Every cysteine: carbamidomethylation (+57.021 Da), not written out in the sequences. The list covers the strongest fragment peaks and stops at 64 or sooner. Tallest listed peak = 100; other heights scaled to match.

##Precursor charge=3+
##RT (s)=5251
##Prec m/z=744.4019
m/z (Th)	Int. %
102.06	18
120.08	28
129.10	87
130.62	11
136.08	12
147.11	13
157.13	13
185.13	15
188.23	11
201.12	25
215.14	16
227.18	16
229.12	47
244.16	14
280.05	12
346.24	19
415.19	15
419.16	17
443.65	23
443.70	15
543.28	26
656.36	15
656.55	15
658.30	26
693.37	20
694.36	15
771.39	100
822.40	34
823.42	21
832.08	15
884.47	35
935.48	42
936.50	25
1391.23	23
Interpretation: DLKDADIIVEAILETMDAKK
Confidence in the match: 99%
Could also be: -
Modified residues: none
Share of listed intensity explained: 66%
Cleavages seen: 10 of 19
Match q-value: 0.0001
From protein: 3-hydroxybutyryl-CoA dehydrogenase (hbd, A0A0B7GU11)
Order not fixed by the main ion series: D1-L2, K3-A5, V9-I12, T15-D17, A18-K19
What each peak is:
* 102.06 = immonium E
* 129.10 = y1-18
* 147.11 = y1
* 157.13 = int AI-28
* 185.13 = int AI
* 201.12 = a2
* 227.18 = int II
* 229.12 = b2
* 346.24 = y3
* 419.16 = int TMDA
* 543.28 = b5
* 658.30 = b6
* 693.37 = y6
* 771.39 = b7
* 822.40 = y7
* 884.47 = b8
* 935.48 = y8

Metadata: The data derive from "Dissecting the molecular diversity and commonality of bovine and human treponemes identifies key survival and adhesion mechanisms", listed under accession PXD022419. Recorded for this sample: material: cell pellet. Cleaved with trypsin. MS instrument: Q Exactive.